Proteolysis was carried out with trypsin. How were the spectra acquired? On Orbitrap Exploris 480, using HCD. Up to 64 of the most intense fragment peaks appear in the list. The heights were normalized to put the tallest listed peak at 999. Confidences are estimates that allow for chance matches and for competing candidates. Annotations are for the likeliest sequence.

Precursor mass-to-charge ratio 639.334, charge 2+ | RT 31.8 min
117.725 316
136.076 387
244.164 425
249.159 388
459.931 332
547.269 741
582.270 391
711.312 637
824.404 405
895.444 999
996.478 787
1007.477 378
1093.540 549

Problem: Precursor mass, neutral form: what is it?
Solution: Evaluating 2 × (m/z − 1.00728) gives 1276.653 Da.

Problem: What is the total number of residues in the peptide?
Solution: 11 amino acid residues.

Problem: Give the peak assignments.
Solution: y4+ = 582.27, y5+ = 711.31, y6+ = 824.40, y7+ = 895.44, y8+ = 996.48, y9+ = 1093.54, y9++ = 547.27

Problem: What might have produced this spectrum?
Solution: {"AIPTAIEFMER": "99%"}

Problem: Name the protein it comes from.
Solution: FAD-binding oxidoreductase (CPZ25_002245, A0A4P9C684), residues 248 to 258.